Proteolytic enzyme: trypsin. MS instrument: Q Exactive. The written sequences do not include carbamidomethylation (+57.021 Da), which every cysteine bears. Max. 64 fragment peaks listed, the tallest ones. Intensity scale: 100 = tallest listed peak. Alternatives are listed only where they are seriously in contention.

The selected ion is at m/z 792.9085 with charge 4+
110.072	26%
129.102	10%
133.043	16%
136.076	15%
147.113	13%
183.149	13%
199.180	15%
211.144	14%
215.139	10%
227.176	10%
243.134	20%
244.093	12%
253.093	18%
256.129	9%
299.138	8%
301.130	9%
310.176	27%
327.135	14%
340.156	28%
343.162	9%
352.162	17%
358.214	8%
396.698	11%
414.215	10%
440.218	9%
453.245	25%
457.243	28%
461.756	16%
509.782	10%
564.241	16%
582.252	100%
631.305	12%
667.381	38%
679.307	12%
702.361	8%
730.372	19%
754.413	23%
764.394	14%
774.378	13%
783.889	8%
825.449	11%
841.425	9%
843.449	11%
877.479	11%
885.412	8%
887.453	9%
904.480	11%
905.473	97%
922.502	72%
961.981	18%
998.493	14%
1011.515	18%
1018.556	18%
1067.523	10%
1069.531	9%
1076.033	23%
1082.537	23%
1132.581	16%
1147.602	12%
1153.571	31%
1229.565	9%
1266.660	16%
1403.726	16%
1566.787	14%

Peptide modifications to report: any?
None.

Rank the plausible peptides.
{"HDVTEPLLIEVDQIYHLACPASPIFYK": 0.99}

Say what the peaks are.
110.072 (Imm-H), 129.102 (y(1)-H2O), 133.043 (Imm-C(cam)), 136.076 (Imm-Y), 147.113 (y(1)), 183.149 (internal PL-CO), 199.180 (internal LL-CO), 211.144 (internal PL), 215.139 (internal IE-CO), 227.176 (internal LL), 243.134 (internal IE), 244.093 (internal DQ), 253.093 (b(2)), 256.129 (internal PAS), 301.130 (internal YH), 310.176 (y(2)), 340.156 (b(6)²⁺), 343.162 (internal VDQ), 352.162 (b(3)), 358.214 (internal PIF), 396.698 (b(7)²⁺), 414.215 (internal IYH), 440.218 (y(3)-NH3), 453.245 (b(8)²⁺), 457.243 (y(3)), 461.756 (y(8)²⁺), 509.782 (b(9)²⁺), 564.241 (b(5)-H2O), 582.252 (b(5)), 667.381 (y(5)), 679.307 (b(6)), 702.361 (y(12)²⁺), 754.413 (y(6)), 774.378 (b(7)-H2O), 783.889 (y(13)²⁺), 825.449 (y(7)), 877.479 (a(8)), 905.473 (b(8)), 922.502 (y(8)), 961.981 (y(16)²⁺), 1011.515 (y(17)²⁺), 1018.556 (b(9)), 1067.523 (y(18)-NH3²⁺), 1076.033 (y(18)²⁺), 1082.537 (y(9)), 1132.581 (y(19)²⁺), 1147.602 (b(10)), 1153.571 (y(10)), 1266.660 (y(11)), 1403.726 (y(12)), 1566.787 (y(13))